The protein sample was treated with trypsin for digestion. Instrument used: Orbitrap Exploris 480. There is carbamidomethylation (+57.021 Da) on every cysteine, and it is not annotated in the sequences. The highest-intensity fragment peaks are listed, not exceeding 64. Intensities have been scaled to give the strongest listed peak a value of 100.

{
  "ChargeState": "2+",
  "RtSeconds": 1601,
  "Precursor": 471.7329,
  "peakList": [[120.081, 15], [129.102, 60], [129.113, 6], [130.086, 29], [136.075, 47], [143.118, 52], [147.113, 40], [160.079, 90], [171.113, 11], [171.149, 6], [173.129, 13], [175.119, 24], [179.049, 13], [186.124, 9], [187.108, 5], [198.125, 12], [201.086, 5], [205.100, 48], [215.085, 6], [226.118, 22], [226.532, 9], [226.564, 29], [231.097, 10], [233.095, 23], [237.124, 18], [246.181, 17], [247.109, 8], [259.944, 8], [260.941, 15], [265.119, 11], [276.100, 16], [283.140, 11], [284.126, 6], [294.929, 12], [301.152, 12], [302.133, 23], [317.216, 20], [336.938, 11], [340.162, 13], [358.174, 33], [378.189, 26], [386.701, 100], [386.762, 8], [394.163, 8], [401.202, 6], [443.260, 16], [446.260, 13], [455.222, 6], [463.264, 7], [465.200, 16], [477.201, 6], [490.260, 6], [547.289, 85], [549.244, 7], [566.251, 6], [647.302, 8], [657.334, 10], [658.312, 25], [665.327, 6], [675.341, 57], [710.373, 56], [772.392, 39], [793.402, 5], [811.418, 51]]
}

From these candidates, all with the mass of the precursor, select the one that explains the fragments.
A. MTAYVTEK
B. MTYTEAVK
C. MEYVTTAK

B. Matching b and y ions: 4 for A, 7 for B and 2 for C.

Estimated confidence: 99%
Assignments: 129.102 [y1-18] | 130.086 [y1-17] | 136.075 [immonium Y] | 147.113 [y1] | 205.100 [a2] | 215.085 [b2-18] | 233.095 [b2] | 246.181 [y2] | 284.126 [int TEA-18] | 302.133 [int TEA] | 317.216 [y3] | 394.163 [int YTE] | 401.202 [int TEAV] | 446.260 [y4] | 465.200 [int YTEA] | 710.373 [y6] | 793.402 [y7-18] | 811.418 [y7]